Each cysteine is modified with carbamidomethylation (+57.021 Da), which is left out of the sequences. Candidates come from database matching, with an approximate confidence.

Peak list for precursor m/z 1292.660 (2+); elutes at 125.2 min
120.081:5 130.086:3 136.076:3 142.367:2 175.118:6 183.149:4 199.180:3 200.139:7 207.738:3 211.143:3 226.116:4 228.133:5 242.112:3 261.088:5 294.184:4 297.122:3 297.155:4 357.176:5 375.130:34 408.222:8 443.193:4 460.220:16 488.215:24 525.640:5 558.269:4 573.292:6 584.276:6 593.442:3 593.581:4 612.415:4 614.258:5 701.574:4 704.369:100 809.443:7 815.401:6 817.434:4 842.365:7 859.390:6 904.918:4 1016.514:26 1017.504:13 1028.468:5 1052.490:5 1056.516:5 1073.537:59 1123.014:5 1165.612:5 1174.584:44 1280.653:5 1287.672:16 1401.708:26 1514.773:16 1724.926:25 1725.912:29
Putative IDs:
#1 MENILSGNPLLNLTGPSQPQANFK selected as M+1: probable, 90%
Modified residues: none; Molecular formula: C113H183N31O36S; Theoretical neutral mass: 2582.3163 Da; Share of listed intensity explained: 80%; Bonds covered: 13 of 23; From protein: Spliceosome-associated protein CWC15 homolog (CWC15, Q9P013); Protein's organism: Homo sapiens; Observed mass: 2583.305 Da (M+1 peak); Stretches of unproven order: M1-E2, L5-N8, P9-L10, P16-Q18, P19-A21, F23-K24
Fragment assignments:
y6 704.37
y10 1073.54
y11 1174.58
b3 375.13
y13 1401.71
y9 1016.51
y16 1724.93
b4 488.22
y14 1514.77
a4 460.22
y12 1287.67
y3 408.22
b8-17 842.37
int. NI-28 200.14
b5-17 584.28
y7-17 815.40
b8 859.39
int. ENI 357.18
b11-17 1165.61
b10-17 1052.49
b2 261.09
immonium F 120.08
int. NI 228.13
y10-17 1056.52
int. PQANF 558.27
int. PL-28 183.15
y2 294.18
int. QP 226.12
int. PQA 297.16
int. GPS 242.11
int. PL 211.14
y1-17 130.09

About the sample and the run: The analysed material came from Homo sapiens. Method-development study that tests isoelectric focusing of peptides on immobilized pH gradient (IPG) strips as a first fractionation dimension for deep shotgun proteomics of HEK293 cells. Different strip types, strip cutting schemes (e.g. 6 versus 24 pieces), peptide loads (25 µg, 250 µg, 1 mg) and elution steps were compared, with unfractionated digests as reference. The protease here was trypsin. The technique used to fragment the peptides was HCD.